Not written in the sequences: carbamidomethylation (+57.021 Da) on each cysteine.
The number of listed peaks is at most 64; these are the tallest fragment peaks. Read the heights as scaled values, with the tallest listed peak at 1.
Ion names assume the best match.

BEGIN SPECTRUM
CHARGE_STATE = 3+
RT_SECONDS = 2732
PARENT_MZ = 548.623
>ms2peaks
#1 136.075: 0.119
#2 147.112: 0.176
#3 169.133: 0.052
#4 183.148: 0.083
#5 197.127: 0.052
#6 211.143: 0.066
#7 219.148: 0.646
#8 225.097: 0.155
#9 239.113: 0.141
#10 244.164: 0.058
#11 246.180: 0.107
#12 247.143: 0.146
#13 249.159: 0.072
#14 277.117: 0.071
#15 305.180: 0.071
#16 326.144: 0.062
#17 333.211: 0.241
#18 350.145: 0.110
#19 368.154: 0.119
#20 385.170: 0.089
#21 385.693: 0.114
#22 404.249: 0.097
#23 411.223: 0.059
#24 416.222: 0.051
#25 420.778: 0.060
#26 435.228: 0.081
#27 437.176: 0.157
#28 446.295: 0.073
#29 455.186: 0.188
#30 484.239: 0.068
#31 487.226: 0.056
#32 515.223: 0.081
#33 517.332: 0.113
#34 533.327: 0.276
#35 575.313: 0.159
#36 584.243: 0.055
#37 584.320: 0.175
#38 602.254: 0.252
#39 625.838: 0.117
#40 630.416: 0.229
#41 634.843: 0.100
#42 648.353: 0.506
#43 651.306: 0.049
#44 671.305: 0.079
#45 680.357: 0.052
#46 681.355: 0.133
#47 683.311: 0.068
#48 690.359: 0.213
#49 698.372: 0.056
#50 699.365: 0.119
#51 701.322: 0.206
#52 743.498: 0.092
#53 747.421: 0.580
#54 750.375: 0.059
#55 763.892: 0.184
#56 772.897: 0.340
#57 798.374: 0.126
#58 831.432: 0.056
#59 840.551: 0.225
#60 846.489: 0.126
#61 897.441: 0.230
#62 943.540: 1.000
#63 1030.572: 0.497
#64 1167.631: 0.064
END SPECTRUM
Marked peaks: 147.112 [y(1) +K]; 246.180 [y(2) +V]; 333.211 [y(3) +S]; 446.295 [y(4) +I]; 533.327 [y(5) +S]; 648.353 [y(6) +D]; 747.421 [y(7) +V]; 846.489 [y(8) +V]; 943.540 [y(9) +P]; 1030.572 [y(10) +S]; 1167.631 [y(11) +H]; 584.320 [y(11)^2+]; 634.843 [y(12)^2+ +T]; 699.365 [y(13)^2+ +Q[Deamidated]]; 772.897 [y(14)^2+ +F]; 247.143 [b(2) +VF]; 701.322 [b(6)]; 798.374 [b(7) +P]; 897.441 [b(8) +V]; 575.313 [y(11)-H2O^2+]; 625.838 [y(12)-H2O^2+]; 690.359 [y(13)-H2O^2+]; 763.892 [y(14)-H2O^2+]; 683.311 [b(6)-H2O]; 219.148 [a(2)]; 169.133 [PV-CO internal]; 197.127 [PV internal]; 225.097 [HS internal]; 239.113 [TH internal]; 277.117 [FQ[Deamidated] internal]; 326.144 [THS internal]; 350.145 [Q[Deamidated]TH-H2O internal]; 368.154 [Q[Deamidated]TH internal]; 411.223 [PVVD internal]; 455.186 [Q[Deamidated]THS internal]; 515.223 [FQ[Deamidated]TH internal]
Putative IDs:
* VFQ[Deamidated]THSPVVDSISVK (confident)
Molecular formula: C74H118N18O24; Calculated monoisotopic mass: 1642.8566 Da; Matched intensity: 74%; Backbone bonds with an ion: 14 of 14; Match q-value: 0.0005; Observed mass: 1642.847 Da; Order taken from the database: none

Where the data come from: Digested with trypsin. MS/MS on Orbitrap Fusion Lumos, fragmentation by HCD.